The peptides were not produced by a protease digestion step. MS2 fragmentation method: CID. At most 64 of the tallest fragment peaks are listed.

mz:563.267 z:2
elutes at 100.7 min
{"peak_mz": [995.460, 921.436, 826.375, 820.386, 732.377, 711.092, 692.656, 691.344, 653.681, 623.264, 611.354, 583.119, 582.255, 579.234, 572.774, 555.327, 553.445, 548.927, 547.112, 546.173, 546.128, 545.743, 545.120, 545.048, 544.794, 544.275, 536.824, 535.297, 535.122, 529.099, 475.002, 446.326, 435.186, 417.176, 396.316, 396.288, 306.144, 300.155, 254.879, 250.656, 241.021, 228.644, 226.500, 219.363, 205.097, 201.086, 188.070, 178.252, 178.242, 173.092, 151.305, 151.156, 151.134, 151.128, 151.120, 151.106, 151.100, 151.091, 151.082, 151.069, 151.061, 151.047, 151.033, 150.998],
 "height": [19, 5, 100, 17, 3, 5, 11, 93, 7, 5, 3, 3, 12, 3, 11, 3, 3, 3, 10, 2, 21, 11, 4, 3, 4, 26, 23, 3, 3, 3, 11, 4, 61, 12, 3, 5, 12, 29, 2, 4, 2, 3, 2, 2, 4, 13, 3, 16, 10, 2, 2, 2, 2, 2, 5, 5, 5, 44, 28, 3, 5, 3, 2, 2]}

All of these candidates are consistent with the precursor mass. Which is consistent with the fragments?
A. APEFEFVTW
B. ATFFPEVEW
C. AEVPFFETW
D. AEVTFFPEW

Best fit: C

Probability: 99%
Interpreted peaks:
m/z 173.09: a2
m/z 201.09: b2
m/z 205.10: y1
m/z 300.16: b3
m/z 306.14: y2
m/z 417.18: y3-H2O
m/z 435.19: y3
m/z 544.28: b5
m/z 582.26: y4
m/z 691.34: b6
m/z 820.39: b7
m/z 826.38: y6
m/z 921.44: b8